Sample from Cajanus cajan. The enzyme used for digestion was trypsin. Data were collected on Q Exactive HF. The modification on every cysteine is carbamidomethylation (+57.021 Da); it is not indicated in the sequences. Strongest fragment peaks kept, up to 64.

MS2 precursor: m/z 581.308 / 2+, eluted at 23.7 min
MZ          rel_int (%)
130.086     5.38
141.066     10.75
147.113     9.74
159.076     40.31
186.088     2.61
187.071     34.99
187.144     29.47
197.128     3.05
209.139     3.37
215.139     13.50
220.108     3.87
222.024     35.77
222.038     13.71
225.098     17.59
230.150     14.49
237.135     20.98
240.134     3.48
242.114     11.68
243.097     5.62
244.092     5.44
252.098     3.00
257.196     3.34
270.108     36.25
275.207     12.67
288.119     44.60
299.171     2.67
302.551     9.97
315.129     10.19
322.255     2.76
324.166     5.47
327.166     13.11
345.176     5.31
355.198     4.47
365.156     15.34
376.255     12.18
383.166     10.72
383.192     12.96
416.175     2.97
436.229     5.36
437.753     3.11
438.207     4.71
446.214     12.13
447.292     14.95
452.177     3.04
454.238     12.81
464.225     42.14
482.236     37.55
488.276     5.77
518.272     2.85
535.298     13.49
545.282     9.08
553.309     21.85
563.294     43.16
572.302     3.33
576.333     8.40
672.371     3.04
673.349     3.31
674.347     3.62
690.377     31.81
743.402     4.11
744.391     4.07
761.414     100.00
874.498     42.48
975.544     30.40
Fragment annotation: y1 at 147.113, y2 at 275.207, y3 at 376.255, y4 at 447.292, y5 at 576.333, y6 at 690.377, y7 at 761.414, y8 at 874.498, y8(2+) at 437.753, y9 at 975.544, y9(2+) at 488.276, b2 at 187.071, b3 at 288.119, y1-17 at 130.086, y2-18 at 257.196, y6-18 at 672.371, y6-17 at 673.349, y7-18 at 743.402, y7-17 at 744.391, b3-18 at 270.108, b4-18 at 383.192, a2 at 159.076, precursor-18(2+) at 572.302, int AN at 186.088, int TL-28 at 187.144, int TL-18 at 197.128, int TL at 215.139, int TK at 230.150, int NE at 244.092, int LAN at 299.171, int ANE at 315.129, int NEAT at 416.175
Rank 1: DATLANEATKK (very high, 99%)
PTMs: none; Chemical formula: C48H84N14O19; From protein: Annexin (KK1_005152, A0A151TZU4); Location: 88-98; Precursor neutral mass: 1160.601 Da